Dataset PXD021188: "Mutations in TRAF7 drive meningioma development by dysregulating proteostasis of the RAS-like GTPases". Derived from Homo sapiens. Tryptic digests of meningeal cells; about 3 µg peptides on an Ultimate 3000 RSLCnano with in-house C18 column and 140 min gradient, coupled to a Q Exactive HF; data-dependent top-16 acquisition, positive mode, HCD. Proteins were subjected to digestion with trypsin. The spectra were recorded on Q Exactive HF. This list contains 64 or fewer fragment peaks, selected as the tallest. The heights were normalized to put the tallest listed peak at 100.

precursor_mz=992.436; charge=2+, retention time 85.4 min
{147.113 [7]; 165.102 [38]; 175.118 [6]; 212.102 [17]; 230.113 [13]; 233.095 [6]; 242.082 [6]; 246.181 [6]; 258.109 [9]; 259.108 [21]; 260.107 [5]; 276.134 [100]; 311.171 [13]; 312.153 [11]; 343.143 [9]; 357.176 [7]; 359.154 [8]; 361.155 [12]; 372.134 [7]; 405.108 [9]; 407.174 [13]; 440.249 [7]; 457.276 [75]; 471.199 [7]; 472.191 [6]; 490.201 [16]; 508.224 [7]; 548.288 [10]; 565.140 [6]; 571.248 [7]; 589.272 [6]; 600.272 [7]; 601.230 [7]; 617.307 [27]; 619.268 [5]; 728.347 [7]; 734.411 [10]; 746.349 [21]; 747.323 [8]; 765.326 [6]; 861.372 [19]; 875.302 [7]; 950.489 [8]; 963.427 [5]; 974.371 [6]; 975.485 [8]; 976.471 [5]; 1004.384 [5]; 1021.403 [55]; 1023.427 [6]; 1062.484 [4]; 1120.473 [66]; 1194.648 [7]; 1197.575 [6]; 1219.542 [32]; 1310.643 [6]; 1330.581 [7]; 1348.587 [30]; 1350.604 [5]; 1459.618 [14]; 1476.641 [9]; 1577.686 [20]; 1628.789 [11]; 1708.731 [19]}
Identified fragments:
| m/z | ion |
|---|---|
| 147.113 | y1 +K |
| 246.181 | y2 +V |
| 457.276 | y4 +PN |
| 617.307 | y5 +C[+57.0215] |
| 746.349 | y6 +E |
| 861.372 | y7 +D |
| 1021.403 | y8 +C[+57.0215] |
| 1120.473 | y9 +V |
| 1219.542 | y10 +V |
| 1348.587 | y11 +E |
| 1476.641 | y12 +Q |
| 1577.686 | y13 +T |
| 1708.731 | y14 +M |
| 276.134 | b2 +FQ |
| 407.174 | b3 +M |
| 508.224 | b4 +T |
| 765.326 | b6 +QE |
| 440.249 | y4-NH3 |
| 1004.384 | y8-NH3 |
| 1330.581 | y11-H2O |
| 1459.618 | y12-NH3 |
| 259.108 | b2-NH3 |
| 212.102 | PN internal |
| 230.113 | TQ internal |
| 233.095 | MT internal |
| 258.109 | QE internal |
| 260.107 | QM internal |
| 311.171 | PNV internal |
| 343.143 | QMT-H2O internal |
| 357.176 | QEV internal |
| 359.154 | TQE internal |
| 361.155 | QMT internal |
| 372.134 | C[+57.0215]PN internal |
| 405.108 | C[+57.0215]DE internal |
| 471.199 | C[+57.0215]PNV internal |
| 565.140 | C[+57.0215]DEC[+57.0215] internal |
Leading candidate: FQMTQEVVC[+57.0215]DEC[+57.0215]PNVK (prob. 99%)
Mods: carbamidomethylation on C9 and carbamidomethylation on C12
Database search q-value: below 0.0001
Organism: Homo sapiens
Precursor neutral mass: 1982.857 Da
Residues whose order the peaks leave open: F1-Q2, P13-N14